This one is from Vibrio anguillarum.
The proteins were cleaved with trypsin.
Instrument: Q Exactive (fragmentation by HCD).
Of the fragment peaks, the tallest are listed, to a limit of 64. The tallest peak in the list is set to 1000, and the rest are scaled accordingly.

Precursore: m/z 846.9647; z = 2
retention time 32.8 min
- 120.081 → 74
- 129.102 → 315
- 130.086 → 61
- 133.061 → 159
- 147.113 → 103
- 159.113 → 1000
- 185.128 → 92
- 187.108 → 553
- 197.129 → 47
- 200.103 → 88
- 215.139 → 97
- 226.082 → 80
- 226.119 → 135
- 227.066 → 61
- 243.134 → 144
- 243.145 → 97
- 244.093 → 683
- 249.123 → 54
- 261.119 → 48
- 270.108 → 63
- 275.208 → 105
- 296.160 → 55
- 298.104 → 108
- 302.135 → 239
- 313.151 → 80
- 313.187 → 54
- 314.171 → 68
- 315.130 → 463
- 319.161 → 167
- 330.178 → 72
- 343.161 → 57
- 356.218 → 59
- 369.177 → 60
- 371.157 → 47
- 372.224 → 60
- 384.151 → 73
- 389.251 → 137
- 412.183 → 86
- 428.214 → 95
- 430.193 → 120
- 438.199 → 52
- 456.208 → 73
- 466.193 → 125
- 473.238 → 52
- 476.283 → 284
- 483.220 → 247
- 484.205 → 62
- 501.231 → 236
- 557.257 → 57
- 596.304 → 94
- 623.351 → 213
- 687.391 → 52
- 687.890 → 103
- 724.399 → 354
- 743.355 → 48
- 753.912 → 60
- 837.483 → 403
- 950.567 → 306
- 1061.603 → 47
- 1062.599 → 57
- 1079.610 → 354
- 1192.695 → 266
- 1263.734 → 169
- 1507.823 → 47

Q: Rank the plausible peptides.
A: SVDQALEILTFSNKK (secure)

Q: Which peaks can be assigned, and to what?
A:
159.11 a2
244.09 int DQ
187.11 b2
315.13 int DQA
837.48 y7
1079.61 y9
724.40 y6
129.10 y1-H2O
950.57 y8
476.28 y4
1192.70 y10
483.22 b5-H2O
302.14 b3
501.23 b5
623.35 y5
1263.73 y11
243.13 int LE
389.25 y3
430.19 b4
275.21 y2
687.89 y12-NH3++
147.11 y1
243.15 int NK
215.14 int LT
428.21 int DQAL
596.30 b6-H2O
185.13 int AL
200.10 int QA
412.18 b4-H2O
120.08 imm. F
330.18 int SNK
314.17 int ALE
484.21 b5-NH3
130.09 y1-NH3
753.91 y13++
372.22 y3-NH3
356.22 int LEI
343.16 int VDQ
1062.60 y9-H2O M+1
296.16 int ALE-H2O
313.19 int QAL
249.12 int TF
473.24 a5
687.39 y12-H2O++
743.36 b7
197.13 int LT-H2O
1061.60 y9-H2O

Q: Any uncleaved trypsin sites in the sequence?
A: Yes: after K14 (1 in all).

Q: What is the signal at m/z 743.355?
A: The peak at m/z 743.355 comes from b7, that is, the first 7 residues (SVDQALE), charge 1+.